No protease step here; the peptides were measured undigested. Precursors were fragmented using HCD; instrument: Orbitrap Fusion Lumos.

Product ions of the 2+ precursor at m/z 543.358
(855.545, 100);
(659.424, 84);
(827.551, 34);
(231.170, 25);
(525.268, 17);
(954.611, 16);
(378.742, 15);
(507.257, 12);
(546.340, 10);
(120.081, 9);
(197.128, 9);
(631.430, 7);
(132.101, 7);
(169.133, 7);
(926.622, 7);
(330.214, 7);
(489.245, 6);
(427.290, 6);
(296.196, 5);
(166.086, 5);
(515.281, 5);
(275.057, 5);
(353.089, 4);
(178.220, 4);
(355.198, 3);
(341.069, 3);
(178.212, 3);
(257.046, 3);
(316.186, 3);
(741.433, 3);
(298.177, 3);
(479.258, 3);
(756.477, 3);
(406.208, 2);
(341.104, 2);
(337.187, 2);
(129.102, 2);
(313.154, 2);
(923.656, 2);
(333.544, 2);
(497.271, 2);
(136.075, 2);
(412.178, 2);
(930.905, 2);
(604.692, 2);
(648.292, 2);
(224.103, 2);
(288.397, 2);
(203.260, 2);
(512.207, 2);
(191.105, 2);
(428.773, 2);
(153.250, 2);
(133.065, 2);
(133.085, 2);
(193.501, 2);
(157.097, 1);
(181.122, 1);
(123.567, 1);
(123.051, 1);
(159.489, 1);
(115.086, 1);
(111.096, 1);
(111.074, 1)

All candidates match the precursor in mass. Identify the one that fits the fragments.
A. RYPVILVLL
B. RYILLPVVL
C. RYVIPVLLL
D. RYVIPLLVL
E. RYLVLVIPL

Which one? B, RYILLPVVL.

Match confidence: very high
Peak annotations: y1 132.101, y2 231.170, y4 427.290, b4 546.340, b5 659.424, b5^2 330.214, b6 756.477, b6^2 378.742, b7 855.545, b8 954.611, a5 631.430, a7 827.551, a8 926.622, internal PV-CO 169.133, internal PV 197.128, internal PVV 296.196, imm(Y) 136.075